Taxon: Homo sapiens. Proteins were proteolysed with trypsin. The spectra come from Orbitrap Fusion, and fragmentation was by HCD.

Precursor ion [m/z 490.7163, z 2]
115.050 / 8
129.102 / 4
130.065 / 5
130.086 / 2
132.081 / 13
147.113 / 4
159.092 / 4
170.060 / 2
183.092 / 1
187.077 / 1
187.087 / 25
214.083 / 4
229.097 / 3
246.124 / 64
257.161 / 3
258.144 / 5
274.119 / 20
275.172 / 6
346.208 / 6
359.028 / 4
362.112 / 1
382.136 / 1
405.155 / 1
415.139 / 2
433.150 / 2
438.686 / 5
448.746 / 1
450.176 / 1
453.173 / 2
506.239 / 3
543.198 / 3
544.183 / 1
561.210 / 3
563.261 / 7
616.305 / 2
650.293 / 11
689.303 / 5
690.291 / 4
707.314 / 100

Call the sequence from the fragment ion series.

Precursor neutral mass is 979.418 Da (m/z 490.7163, charge state 2+).

From the C-terminus, the y series, with water plus one proton (19.018) as its origin:
y1 147.113: +128.095 = K
y2 275.172: +128.059 = Q
y3 346.208: +71.036 = A
y4 506.239: +160.031 = C(+57.02)
y5 563.261: +57.022 = G
y6 650.293: +87.032 = S
y7 707.314: +57.021 = G
Difference between MH+ and the last y ion: 273.11 = maybe C(+57.02) + L/I, or S + W; order not shown

These singly charged ions give only part of the sequence: (273.11 Da)GSGC[+57.0215]AQK.

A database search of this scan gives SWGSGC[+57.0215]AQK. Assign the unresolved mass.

273.11: SW, 273.111 by calculation
Peptide mass: 979.418 Da (calculated).

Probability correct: 0.99
What each peak is: 707.31: y7, 246.12: a2, 274.12: b2, 650.29: y6, 563.26: y5, 275.17: y2, 346.21: y3, 258.14: y2-NH3, 689.30: y7-H2O, 438.69: y8-NH3++, 159.09: imm. W, 147.11: y1, 690.29: y7-NH3, 129.10: y1-H2O, 506.24: y4, 257.16: y2-H2O, 130.09: y1-NH3, 362.11: int(GSGC[+57.0215])